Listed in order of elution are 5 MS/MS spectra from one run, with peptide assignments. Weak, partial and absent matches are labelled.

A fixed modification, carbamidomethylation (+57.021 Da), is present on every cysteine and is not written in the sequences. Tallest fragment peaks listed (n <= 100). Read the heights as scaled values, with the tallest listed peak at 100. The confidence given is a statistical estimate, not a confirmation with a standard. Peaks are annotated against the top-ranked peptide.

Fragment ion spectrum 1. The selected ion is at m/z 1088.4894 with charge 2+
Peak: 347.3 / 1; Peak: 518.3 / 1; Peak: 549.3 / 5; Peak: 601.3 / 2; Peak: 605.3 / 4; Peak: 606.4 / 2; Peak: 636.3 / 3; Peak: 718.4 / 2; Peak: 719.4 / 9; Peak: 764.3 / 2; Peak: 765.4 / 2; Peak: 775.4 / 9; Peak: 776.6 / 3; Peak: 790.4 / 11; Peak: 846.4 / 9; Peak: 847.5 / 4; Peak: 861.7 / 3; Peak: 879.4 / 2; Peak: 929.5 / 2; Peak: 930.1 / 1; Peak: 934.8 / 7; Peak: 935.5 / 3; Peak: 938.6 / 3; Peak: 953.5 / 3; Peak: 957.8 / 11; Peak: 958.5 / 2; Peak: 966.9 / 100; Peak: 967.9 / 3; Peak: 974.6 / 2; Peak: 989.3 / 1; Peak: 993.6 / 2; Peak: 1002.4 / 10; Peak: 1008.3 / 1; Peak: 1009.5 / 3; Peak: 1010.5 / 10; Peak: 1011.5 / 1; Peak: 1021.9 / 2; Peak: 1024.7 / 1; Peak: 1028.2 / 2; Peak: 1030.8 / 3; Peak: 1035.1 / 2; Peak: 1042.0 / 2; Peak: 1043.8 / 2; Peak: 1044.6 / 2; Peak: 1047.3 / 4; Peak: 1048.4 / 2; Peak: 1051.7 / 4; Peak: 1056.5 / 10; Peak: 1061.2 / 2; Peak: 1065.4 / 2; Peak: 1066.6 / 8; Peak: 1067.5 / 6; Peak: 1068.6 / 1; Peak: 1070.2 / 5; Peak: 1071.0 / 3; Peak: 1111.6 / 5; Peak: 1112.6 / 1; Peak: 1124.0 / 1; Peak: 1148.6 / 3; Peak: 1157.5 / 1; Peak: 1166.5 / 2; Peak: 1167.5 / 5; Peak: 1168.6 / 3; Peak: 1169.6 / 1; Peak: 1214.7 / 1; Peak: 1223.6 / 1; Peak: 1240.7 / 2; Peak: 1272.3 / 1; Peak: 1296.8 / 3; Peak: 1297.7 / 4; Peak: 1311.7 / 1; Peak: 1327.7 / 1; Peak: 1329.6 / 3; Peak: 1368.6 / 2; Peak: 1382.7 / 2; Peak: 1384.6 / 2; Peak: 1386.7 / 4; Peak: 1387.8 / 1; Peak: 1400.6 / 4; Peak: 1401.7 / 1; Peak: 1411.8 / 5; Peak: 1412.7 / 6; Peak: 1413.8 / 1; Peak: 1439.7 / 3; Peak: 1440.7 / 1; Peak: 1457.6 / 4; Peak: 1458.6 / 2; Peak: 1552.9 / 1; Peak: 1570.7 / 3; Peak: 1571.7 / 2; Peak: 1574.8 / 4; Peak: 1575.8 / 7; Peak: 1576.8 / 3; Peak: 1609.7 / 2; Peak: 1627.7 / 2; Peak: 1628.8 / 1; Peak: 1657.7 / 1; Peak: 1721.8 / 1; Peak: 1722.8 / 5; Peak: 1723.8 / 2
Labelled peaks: none
Possible sequences: none found
Measured neutral mass: 2174.964 Da

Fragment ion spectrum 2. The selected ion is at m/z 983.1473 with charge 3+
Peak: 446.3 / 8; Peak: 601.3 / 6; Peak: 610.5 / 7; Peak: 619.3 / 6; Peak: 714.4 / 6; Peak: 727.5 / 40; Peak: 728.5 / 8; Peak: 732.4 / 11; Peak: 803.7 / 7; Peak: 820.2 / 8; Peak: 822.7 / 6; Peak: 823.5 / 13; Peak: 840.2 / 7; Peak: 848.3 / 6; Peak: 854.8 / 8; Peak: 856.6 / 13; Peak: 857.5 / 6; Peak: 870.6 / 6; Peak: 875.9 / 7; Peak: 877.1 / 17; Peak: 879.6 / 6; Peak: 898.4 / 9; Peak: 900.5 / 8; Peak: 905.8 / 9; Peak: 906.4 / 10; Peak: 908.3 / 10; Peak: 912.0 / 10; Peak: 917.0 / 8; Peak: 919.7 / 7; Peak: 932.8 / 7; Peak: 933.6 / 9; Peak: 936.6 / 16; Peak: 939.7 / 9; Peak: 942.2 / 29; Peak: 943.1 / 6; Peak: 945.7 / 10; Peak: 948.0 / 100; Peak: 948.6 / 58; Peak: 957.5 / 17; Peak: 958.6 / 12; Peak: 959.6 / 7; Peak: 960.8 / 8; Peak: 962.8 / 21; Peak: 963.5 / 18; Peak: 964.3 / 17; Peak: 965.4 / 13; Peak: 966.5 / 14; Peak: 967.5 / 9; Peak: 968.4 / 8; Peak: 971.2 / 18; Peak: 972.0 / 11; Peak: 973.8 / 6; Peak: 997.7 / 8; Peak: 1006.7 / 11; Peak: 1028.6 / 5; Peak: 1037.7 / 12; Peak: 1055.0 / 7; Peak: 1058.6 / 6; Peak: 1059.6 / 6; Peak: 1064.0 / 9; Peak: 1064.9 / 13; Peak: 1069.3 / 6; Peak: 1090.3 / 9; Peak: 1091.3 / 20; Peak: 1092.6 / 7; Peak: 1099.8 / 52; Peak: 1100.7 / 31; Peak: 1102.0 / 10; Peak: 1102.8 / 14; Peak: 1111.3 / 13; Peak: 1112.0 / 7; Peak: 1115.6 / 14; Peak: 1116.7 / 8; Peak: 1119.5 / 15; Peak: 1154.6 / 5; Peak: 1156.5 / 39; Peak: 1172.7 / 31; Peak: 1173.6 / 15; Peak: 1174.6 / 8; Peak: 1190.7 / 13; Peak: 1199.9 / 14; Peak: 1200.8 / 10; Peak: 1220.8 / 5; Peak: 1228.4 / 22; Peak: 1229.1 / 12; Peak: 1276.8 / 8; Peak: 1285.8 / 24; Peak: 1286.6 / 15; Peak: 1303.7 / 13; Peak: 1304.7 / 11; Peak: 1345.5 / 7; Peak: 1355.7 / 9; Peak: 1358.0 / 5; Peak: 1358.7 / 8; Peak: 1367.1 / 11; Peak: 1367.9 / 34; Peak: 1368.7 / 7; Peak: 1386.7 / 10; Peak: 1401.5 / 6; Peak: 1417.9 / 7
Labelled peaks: 446.3 is y4, 727.5 is y7, 856.6 is y8, 957.5 is y9, 1058.6 is y10, 1115.6 is y11, 1172.7 is y12, 1303.7 is y13, 942.2 is y18++, 1006.7 is y19++, 1064.0 is y20++, 1099.8 is y21++, 1156.5 is y22++, 1199.9 is y23++, 1228.4 is y24++, 1285.8 is y25++, 1367.1 is y26++, 1417.9 is y27++, 917.0 is b17++, 1111.3 is b21++, 1154.6 is y12-H2O, 619.3 is b6-H2O, 732.4 is b7-H2O, 1037.7 is b20-H2O++, 936.6 is b9 or b18-H2O++, 945.7 is b18++ or y27+++, 728.5 is y7 isotope, 857.5 is y8 isotope, 958.6 is y9 isotope, 1116.7 is y11 isotope, 1173.6 is y12 isotope, 1304.7 is y13 isotope
Possible sequences:
* ITYDGSIADEPHFVVMGGTTEPIAN(+0.98)ALK [0.95]
Matched intensity: 38%
From protein: Proteasome subunit alpha (prcA, P9WHU1)
Position in protein: 141-168
Measured neutral mass: 2946.420 Da

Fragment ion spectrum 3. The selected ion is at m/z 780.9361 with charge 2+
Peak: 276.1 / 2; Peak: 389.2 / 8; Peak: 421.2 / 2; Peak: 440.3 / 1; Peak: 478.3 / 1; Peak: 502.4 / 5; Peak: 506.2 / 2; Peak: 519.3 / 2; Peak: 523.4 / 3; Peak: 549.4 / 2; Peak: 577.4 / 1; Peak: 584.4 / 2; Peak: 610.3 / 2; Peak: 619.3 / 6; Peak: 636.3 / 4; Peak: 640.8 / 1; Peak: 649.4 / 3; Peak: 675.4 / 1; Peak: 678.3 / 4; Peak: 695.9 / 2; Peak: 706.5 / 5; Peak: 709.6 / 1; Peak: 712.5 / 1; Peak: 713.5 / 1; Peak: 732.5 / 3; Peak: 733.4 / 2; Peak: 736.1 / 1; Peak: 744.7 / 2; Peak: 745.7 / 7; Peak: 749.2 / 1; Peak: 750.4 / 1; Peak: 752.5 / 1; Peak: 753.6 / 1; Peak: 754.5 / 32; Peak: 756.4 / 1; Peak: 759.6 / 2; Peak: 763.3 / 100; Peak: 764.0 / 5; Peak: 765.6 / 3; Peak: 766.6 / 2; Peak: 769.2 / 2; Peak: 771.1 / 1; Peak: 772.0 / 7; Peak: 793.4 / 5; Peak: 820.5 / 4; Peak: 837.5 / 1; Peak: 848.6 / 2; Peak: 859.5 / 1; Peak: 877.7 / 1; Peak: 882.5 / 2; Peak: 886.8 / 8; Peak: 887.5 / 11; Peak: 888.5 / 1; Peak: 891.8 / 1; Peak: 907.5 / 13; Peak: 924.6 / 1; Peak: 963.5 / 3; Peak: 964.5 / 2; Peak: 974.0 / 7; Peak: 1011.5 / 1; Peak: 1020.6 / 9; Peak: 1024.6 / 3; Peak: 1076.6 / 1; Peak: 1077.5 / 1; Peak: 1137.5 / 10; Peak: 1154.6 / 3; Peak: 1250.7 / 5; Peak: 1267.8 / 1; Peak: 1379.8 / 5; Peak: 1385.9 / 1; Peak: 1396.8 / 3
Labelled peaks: 678.3 is y5, 848.6 is y7, 963.5 is y8, 882.5 is b9, 765.6 is b8-H2O, 766.6 is b8-H2O isotope, 964.5 is y8 isotope
Possible sequences:
* LVSALLDAVEQVM(+15.99)R at M+1 [0.65]
Measured neutral mass: 1559.858 Da (M+1 peak)

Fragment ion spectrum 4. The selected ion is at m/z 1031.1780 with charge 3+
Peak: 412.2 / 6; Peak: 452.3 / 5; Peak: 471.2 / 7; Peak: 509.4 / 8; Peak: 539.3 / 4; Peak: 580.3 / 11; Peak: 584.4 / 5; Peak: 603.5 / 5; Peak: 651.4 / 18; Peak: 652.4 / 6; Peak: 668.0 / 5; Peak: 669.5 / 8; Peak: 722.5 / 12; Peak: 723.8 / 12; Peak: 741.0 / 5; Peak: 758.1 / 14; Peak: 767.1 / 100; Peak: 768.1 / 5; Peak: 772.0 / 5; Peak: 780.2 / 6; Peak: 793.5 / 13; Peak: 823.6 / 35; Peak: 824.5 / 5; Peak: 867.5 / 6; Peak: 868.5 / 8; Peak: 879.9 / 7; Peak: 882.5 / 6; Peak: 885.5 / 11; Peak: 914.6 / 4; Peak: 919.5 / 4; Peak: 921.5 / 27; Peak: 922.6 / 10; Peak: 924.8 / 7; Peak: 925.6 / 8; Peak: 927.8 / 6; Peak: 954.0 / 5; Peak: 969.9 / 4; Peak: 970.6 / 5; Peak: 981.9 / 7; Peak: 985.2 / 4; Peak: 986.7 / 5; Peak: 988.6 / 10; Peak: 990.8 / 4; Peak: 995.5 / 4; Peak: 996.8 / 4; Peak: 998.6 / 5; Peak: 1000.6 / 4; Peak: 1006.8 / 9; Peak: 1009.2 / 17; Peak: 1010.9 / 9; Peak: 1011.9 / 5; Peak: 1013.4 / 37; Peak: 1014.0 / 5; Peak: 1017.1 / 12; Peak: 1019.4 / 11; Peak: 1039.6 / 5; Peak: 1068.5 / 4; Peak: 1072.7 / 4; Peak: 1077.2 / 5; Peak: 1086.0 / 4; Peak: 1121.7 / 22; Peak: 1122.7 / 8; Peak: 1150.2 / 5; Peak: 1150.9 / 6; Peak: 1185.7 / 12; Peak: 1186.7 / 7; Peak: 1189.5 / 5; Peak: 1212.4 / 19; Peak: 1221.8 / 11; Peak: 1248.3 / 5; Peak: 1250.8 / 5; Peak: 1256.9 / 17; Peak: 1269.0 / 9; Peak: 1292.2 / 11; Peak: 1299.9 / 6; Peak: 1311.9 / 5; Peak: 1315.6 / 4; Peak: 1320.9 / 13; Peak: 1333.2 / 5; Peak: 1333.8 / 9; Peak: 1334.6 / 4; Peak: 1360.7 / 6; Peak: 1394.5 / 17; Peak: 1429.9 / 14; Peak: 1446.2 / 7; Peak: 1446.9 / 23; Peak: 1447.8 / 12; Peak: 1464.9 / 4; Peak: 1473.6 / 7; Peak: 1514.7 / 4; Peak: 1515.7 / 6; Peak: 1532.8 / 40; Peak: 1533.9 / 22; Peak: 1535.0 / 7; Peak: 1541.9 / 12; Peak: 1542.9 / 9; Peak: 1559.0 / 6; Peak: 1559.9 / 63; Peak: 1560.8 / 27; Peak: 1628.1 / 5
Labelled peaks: 452.3 is y4, 509.4 is y5, 580.3 is y6, 651.4 is y7, 722.5 is y8, 793.5 is y9, 921.5 is y10, 1121.7 is y12, 1532.8 is y16, 767.1 is y16++, 823.6 is y17++, 1269.0 is y26++, 669.5 is b7, 1333.8 is b14, 1446.9 is b15, 1559.9 is b16, 1150.2 is b23++, 1185.7 is b24++, 1256.9 is b26++, 1292.2 is b27++, 1394.5 is b29++, 1429.9 is b30++, 758.1 is y16-H2O++, 539.3 is b6-NH3, 1541.9 is b16-H2O, 1212.4 is y25++ or b25-H2O++, 1320.9 is y14 or b28++, 922.6 is y10 isotope, 1122.7 is y12 isotope, 1447.8 is b15 isotope, 1533.9 is y16 isotope, 1542.9 is b16-H2O isotope, 1560.8 is b16 isotope
Possible sequences:
* GLGEAQLGNSSGN(+0.98)FLLPDAQSIQAAAAGFASK [0.85]
* GLGEAQLGN(+0.98)SSGNFLLPDAQSIQAAAAGFASK [0.10]
The doubt is over which residue is modified.
Matched intensity: 59%
From protein: Phosphate-binding protein PstS 1 (pstS1, P9WGU1)
Position in protein: 260-291
Measured neutral mass: 3090.512 Da

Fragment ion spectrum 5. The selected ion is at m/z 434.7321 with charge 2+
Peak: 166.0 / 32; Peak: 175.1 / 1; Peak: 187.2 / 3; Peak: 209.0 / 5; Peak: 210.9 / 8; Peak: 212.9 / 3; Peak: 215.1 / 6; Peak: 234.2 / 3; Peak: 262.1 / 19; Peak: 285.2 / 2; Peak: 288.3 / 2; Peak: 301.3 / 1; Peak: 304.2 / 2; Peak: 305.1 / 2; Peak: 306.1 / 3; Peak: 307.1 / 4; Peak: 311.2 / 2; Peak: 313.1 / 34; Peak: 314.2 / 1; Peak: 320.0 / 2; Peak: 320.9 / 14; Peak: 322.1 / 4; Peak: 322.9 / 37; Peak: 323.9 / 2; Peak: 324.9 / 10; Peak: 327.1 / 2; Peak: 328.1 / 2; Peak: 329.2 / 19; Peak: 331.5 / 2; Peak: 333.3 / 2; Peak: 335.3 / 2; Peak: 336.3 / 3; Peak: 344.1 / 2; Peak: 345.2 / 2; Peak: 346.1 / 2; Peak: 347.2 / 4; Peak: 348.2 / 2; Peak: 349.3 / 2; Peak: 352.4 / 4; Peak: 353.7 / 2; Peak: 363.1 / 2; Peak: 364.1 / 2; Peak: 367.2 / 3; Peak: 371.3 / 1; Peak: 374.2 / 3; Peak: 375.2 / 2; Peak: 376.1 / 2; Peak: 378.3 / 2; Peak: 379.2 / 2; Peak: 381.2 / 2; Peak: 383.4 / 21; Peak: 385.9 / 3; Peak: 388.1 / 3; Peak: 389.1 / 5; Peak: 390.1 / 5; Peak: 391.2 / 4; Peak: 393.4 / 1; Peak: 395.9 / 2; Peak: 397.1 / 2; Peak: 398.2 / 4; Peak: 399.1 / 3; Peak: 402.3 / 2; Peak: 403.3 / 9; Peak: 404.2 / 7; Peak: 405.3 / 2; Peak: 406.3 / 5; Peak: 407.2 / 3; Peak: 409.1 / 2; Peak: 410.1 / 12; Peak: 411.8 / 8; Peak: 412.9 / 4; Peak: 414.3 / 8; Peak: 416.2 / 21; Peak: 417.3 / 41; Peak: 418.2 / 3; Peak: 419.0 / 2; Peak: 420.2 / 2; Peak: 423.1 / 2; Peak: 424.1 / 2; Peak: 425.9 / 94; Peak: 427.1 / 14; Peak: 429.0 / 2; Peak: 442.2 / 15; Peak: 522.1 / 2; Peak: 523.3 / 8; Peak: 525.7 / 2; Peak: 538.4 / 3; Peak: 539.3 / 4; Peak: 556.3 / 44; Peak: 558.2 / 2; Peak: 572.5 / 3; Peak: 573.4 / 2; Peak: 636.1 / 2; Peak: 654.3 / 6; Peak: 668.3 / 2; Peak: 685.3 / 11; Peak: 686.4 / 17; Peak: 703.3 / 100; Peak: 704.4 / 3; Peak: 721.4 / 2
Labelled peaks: 166.0 is y1, 313.1 is y2, 427.1 is y3, 654.3 is y5, 215.1 is b2, 329.2 is b3, 442.2 is b4, 556.3 is b5, 703.3 is b6, 410.1 is y3-NH3, 523.3 is y4-NH3, 539.3 is b5-NH3, 685.3 is b6-H2O, 187.2 is a2, 425.9 is p-H2O++, 704.4 is b6 isotope
Possible sequences:
* TLNINFF [0.98]
Matched intensity: 51%
From protein: Glutamine synthetase (glnA1, P9WN39)
Position in protein: 88-94
Measured neutral mass: 867.450 Da

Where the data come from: This sample is of Mycobacterium tuberculosis variant bovis BCG origin. Protease: trypsin. Spectra from LTQ Orbitrap Velos Pro. The fragment scans are low resolution (about ±0.5 m/z).